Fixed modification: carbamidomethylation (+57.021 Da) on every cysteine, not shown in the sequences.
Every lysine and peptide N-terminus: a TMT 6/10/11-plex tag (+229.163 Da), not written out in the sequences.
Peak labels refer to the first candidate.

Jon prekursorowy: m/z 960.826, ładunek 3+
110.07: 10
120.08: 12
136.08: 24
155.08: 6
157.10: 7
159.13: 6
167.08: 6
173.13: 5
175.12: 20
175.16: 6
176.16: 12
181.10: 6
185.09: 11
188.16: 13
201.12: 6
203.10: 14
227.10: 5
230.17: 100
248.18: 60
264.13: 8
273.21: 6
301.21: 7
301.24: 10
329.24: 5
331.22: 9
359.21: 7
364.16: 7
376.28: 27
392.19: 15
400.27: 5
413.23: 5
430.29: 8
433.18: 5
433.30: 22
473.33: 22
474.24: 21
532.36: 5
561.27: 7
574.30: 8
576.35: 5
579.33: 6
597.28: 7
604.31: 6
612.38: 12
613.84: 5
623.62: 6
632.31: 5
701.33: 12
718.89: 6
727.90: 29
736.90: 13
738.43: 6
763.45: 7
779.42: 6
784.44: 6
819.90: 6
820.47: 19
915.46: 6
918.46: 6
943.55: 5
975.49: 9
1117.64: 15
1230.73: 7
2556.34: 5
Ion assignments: 376.28 (y(1) +K) | 433.30 (y(2) +G) | 532.36 (y(3) +V) | 763.45 (y(6) +GSS) | 820.47 (y(7) +G) | 1117.64 (y(10) +PSI) | 1230.73 (y(11) +L) | 359.21 (b(1) +E) | 474.24 (b(2) +D) | 561.27 (b(3) +S) | 632.31 (b(4) +A) | 701.33 (b(5)-H3PO4) | 579.33 (b(7)-H3PO4++) | 331.22 (a(1)) | 604.31 (a(4)) | 230.17 (tag ion)
Peptide matches:
1) EDSAS[+79.9663]VKS[+79.9663]LDLPSIGGSSVGK, 75%
2) EDSAS[+79.9663]VKSLDLPS[+79.9663]IGGSSVGK, 25%
The peaks do not settle the modification site.
Organism: Homo sapiens; Measured neutral mass: 2879.456 Da

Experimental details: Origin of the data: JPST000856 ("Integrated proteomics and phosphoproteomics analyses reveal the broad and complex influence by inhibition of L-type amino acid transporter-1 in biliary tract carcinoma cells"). Sample: Homo sapiens. Proteolytic enzyme: trypsin. Instrument for these spectra: Q Exactive.